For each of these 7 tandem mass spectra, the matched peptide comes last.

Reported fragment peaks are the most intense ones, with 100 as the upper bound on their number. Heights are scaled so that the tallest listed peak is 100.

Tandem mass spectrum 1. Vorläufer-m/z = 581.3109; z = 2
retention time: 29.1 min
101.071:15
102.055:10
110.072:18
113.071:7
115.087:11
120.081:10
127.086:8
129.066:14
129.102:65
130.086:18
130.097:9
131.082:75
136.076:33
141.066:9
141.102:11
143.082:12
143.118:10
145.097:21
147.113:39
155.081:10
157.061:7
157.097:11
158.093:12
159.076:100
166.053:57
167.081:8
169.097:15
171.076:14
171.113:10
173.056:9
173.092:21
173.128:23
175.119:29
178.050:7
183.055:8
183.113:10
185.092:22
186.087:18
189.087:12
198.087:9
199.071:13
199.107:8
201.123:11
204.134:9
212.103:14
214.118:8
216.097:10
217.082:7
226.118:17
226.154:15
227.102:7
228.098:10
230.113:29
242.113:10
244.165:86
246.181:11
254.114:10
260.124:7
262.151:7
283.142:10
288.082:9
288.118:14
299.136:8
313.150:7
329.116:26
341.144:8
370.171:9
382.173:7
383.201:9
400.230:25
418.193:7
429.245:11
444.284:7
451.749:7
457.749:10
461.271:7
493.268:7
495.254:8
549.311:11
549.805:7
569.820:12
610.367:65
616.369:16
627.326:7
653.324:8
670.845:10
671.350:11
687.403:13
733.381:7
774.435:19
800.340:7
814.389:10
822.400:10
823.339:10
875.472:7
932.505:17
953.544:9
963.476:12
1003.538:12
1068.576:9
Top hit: SAAGTSATASIPK [very high]
What each peak is:
m/z 147.113: y1
m/z 244.165: y2
m/z 444.284: y4
m/z 616.369: y6
m/z 687.403: y7
m/z 774.435: y8
m/z 932.505: y10
m/z 1003.538: y11
m/z 159.076: b2
m/z 230.113: b3
m/z 129.102: y1-H2O
m/z 130.086: y1-NH3
m/z 226.154: y2-H2O
m/z 429.245: y9-H2O^2
m/z 457.749: y10-H2O^2
m/z 493.268: y11-H2O^2
m/z 141.066: b2-H2O
m/z 212.103: b3-H2O
m/z 370.171: b5-H2O
m/z 131.082: a2
m/z 242.113: TSA-H2O internal
m/z 260.124: TSA internal

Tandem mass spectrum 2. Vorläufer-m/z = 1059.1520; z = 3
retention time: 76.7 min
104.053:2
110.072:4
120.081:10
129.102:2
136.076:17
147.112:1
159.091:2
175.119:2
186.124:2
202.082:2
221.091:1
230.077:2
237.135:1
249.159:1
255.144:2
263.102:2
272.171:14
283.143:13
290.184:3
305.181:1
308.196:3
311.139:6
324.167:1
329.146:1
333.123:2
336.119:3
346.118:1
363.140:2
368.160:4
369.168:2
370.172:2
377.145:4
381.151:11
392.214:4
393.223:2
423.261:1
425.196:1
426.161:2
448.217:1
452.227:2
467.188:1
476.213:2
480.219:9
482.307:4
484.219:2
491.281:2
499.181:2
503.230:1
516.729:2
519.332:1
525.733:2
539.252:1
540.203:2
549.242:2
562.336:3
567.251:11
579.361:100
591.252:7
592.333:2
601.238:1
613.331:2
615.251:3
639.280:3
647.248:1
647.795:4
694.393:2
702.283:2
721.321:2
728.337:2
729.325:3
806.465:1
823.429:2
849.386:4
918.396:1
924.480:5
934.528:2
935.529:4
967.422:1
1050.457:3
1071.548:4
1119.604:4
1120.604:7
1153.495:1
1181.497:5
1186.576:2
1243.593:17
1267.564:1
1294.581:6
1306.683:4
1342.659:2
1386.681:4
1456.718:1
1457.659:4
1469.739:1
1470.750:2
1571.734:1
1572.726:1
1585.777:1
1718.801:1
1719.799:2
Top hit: DQHVSPGQSNMLYFDNVGDFTEDPPLPR [very high]
What each peak is:
m/z 175.119: y1
m/z 272.171: y2
m/z 482.307: y4
m/z 579.361: y5
m/z 290.184: y5^2
m/z 694.393: y6
m/z 823.429: y7
m/z 924.480: y8
m/z 1071.548: y9
m/z 1186.576: y10
m/z 1243.593: y11
m/z 1342.659: y12
m/z 1456.718: y13
m/z 1571.734: y14
m/z 1718.801: y15
m/z 381.151: b3
m/z 480.219: b4
m/z 567.251: b5
m/z 721.321: b7
m/z 849.386: b8
m/z 425.196: b8^2
m/z 1050.457: b10
m/z 525.733: b10^2
m/z 1181.497: b11
m/z 591.252: b11^2
m/z 1294.581: b12
m/z 647.795: b12^2
m/z 1457.659: b13
m/z 729.325: b13^2
m/z 255.144: y2-NH3
m/z 562.336: y5-NH3
m/z 363.140: b3-H2O
m/z 549.242: b5-H2O
m/z 918.396: b9-H2O
m/z 516.729: b10-H2O^2
m/z 639.280: b12-NH3^2
m/z 452.227: a4
m/z 202.082: SN internal
m/z 230.077: DN internal
m/z 237.135: HV internal
m/z 263.102: FD internal
m/z 283.143: YF-CO internal
m/z 308.196: PPL internal
m/z 311.139: YF internal
m/z 324.167: HVS internal
m/z 329.146: DNV internal
m/z 333.123: SNM internal
m/z 370.172: SPGQ internal
m/z 377.145: FDN internal
m/z 476.213: FDNV internal
m/z 539.252: LYFD internal
m/z 615.251: PGQSNM internal
m/z 104.053: imm M
m/z 110.072: imm H
m/z 120.081: imm F
m/z 136.076: imm Y
m/z 1572.726: y14 isotope
m/z 1719.799: y15 isotope

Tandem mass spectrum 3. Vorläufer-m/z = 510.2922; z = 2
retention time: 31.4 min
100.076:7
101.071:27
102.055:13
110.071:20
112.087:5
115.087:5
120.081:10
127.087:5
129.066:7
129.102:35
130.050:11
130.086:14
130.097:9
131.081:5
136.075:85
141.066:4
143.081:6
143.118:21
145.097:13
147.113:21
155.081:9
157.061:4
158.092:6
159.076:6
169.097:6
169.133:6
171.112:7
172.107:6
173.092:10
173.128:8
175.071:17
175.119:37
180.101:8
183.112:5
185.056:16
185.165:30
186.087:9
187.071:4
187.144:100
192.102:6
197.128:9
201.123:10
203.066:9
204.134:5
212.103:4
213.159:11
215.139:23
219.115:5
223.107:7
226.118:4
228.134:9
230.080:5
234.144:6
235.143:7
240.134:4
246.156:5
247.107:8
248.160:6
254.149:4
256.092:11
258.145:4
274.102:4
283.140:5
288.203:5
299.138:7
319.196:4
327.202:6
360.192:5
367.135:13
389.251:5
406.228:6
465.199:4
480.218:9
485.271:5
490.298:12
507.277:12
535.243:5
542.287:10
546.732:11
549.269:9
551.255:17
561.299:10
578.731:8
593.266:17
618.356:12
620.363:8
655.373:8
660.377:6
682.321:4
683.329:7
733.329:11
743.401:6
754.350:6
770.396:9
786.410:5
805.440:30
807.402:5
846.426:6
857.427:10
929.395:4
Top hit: TLGQITSATK [very high]
What each peak is:
m/z 147.113: y1
m/z 248.160: y2
m/z 319.196: y3
m/z 406.228: y4
m/z 507.277: y5
m/z 620.363: y6
m/z 805.440: y8
m/z 215.139: b2
m/z 129.102: y1-H2O
m/z 130.086: y1-NH3
m/z 197.128: b2-H2O
m/z 254.149: b3-H2O
m/z 187.144: a2
m/z 101.071: imm Q

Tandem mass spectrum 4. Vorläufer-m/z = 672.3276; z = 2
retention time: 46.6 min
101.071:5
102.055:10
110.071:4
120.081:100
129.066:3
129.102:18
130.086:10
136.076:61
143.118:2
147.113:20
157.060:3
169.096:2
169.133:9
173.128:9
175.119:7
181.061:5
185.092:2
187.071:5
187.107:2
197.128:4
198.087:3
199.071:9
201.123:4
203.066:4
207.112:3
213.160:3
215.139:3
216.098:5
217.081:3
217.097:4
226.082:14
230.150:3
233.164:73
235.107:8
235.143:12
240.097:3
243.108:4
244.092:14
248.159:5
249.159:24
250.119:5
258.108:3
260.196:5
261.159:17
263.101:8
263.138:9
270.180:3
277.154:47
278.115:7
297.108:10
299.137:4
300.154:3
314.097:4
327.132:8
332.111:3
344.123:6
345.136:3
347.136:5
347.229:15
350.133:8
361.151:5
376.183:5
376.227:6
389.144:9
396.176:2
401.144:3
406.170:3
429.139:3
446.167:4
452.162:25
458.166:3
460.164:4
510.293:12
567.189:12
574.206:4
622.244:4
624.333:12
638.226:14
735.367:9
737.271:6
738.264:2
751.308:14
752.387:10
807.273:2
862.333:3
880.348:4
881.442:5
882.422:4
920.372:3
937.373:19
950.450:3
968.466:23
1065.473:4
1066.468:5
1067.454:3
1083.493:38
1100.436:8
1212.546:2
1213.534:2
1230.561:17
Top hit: IFDSEQNYSIK [very high]
What each peak is:
m/z 147.113: y1
m/z 260.196: y2
m/z 347.229: y3
m/z 510.293: y4
m/z 624.333: y5
m/z 752.387: y6
m/z 881.442: y7
m/z 968.466: y8
m/z 1083.493: y9
m/z 1230.561: y10
m/z 261.159: b2
m/z 376.183: b3
m/z 129.102: y1-H2O
m/z 130.086: y1-NH3
m/z 735.367: y6-NH3
m/z 950.450: y8-H2O
m/z 1065.473: y9-H2O
m/z 1212.546: y10-H2O
m/z 1213.534: y10-NH3
m/z 233.164: a2
m/z 173.128: SI-CO internal
m/z 199.071: SE-H2O internal
m/z 201.123: SI internal
m/z 203.066: DS internal
m/z 217.081: SE internal
m/z 235.107: FD-CO internal
m/z 240.097: EQ-H2O internal
m/z 243.108: QN internal
m/z 250.119: NY-CO internal
m/z 258.108: EQ internal
m/z 263.101: FD internal
m/z 278.115: NY internal
m/z 350.133: FDS internal
m/z 406.170: QNY internal
m/z 460.164: DSEQ internal
m/z 101.071: imm Q
m/z 102.055: imm E
m/z 120.081: imm F
m/z 136.076: imm Y

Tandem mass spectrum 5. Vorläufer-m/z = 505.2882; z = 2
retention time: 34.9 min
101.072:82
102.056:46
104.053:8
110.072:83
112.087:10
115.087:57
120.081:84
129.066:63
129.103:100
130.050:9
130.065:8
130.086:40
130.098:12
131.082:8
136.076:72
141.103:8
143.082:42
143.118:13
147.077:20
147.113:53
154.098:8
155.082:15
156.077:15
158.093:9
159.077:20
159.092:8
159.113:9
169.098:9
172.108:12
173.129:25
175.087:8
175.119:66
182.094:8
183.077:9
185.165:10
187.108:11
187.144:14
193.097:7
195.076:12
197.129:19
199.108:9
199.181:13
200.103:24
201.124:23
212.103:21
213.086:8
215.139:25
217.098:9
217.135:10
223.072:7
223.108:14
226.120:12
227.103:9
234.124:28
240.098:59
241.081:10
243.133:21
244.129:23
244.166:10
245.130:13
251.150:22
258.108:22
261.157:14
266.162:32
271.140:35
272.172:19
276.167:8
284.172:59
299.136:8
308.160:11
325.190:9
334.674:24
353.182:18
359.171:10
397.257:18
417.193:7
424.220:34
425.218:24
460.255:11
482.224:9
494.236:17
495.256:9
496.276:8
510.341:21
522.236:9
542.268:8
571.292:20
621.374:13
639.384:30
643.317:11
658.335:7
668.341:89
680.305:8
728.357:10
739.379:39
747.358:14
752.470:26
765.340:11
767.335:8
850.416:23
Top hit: EQIELLHK [very high]
What each peak is:
m/z 147.113: y1
m/z 284.172: y2
m/z 397.257: y3
m/z 510.341: y4
m/z 639.384: y5
m/z 752.470: y6
m/z 258.108: b2
m/z 129.103: y1-H2O
m/z 130.086: y1-NH3
m/z 266.162: y2-H2O
m/z 621.374: y5-H2O
m/z 240.098: b2-H2O
m/z 241.081: b2-NH3
m/z 353.182: b3-H2O
m/z 482.224: b4-H2O
m/z 102.056: a1
m/z 101.072: imm Q
m/z 110.072: imm H

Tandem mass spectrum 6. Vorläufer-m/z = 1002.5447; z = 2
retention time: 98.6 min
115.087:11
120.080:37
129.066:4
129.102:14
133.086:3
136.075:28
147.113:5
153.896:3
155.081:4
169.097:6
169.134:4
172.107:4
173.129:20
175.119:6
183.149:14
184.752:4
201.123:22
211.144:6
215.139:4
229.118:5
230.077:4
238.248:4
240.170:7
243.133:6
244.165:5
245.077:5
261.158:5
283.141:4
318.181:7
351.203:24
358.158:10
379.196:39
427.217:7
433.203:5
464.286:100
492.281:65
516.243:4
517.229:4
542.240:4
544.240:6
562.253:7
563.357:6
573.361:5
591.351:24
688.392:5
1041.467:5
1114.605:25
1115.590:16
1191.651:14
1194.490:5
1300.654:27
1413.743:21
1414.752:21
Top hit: [Gln->pyro-Glu]-QLGPLVLGEPTLDDELALK [high]
What each peak is:
m/z 147.113: y1
m/z 573.361: y5
m/z 688.392: y6
m/z 1114.605: y10
m/z 1300.654: y12
m/z 1413.743: y13
m/z 379.196: b4
m/z 492.281: b5
m/z 591.351: b6
m/z 129.102: y1-H2O
m/z 351.203: a4
m/z 464.286: a5
m/z 563.357: a6
m/z 358.158: DEL internal
m/z 427.217: PTLD internal
m/z 1414.752: y13 isotope

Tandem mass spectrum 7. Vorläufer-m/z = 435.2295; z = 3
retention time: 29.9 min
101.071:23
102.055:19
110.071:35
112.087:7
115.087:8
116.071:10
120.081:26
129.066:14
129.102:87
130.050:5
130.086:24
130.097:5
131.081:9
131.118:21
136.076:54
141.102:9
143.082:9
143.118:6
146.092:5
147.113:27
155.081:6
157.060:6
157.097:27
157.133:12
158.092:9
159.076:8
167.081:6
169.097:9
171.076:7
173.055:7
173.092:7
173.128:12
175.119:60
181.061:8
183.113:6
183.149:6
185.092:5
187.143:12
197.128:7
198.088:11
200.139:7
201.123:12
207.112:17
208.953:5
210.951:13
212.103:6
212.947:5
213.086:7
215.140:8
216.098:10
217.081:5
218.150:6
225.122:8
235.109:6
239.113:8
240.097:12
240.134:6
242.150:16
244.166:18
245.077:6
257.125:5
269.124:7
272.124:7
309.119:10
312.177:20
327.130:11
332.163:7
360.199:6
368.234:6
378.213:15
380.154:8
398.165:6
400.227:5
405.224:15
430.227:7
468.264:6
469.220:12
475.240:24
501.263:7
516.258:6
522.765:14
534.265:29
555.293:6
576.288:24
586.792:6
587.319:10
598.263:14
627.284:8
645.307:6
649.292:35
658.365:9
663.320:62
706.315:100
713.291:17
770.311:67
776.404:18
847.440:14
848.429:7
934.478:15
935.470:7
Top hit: IQQSALSTYHR [very high]
What each peak is:
m/z 175.119: y1
m/z 312.177: y2
m/z 475.240: y3
m/z 576.288: y4
m/z 663.320: y5
m/z 332.163: y5^2
m/z 776.404: y6
m/z 847.440: y7
m/z 934.478: y8
m/z 242.150: b2
m/z 158.092: y1-NH3
m/z 645.307: y5-H2O
m/z 522.765: y9-H2O^2
m/z 586.792: y10-H2O^2
m/z 225.122: b2-NH3
m/z 101.071: imm Q
m/z 110.071: imm H
m/z 112.087: imm R-NH3
m/z 136.076: imm Y

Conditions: Sample species: Drosophila melanogaster. Cleaved with trypsin. Spectra were acquired by HCD fragmentation; the instrument was Q Exactive.